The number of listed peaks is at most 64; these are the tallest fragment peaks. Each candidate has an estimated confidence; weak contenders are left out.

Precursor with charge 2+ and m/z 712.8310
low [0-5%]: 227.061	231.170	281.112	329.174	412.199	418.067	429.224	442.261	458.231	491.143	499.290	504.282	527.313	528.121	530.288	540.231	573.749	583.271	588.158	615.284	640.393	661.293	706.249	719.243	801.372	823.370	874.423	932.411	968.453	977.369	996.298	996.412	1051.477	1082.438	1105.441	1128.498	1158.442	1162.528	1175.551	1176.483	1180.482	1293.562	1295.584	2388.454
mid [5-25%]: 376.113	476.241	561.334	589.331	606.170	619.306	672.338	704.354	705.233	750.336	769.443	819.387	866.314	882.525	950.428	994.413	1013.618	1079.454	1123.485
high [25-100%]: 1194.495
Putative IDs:
1. AEKFIDDMEDVL (secure)
PTMs: none
Molecular formula: C62H97N13O23S
Precursor error: -4.7 ppm
Intensity explained: 57%
Bond coverage: 9 of 11
Species: Homo sapiens
Measured neutral mass: 1423.647 Da
Explained peaks:
- 231.170: y2
- 329.174: b3
- 476.241: b4
- 589.331: b5
- 704.354: b6
- 819.387: b7
- 950.428: b8
- 1079.454: b9
- 540.231: b9^2
- 1194.495: b10
- 1293.562: b11
- 458.231: b4-H2O
- 801.372: b7-H2O
- 932.411: b8-H2O
- 1176.483: b10-H2O
- 561.334: a5
- 1051.477: a9
- 376.113: DME internal
- 491.143: DDME internal
- 504.282: KFID internal

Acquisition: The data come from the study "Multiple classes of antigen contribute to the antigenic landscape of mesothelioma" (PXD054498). Sample origin: Homo sapiens. Recorded for this sample: material: pleural effusion cells; clinical group: epithelioid malignant pleural mesothelioma; extract: HLA class I peptides (W6/32 immunoprecipitation). The workflow contained no protease digestion step. Acquired on Bruker Daltonics timsTOF series.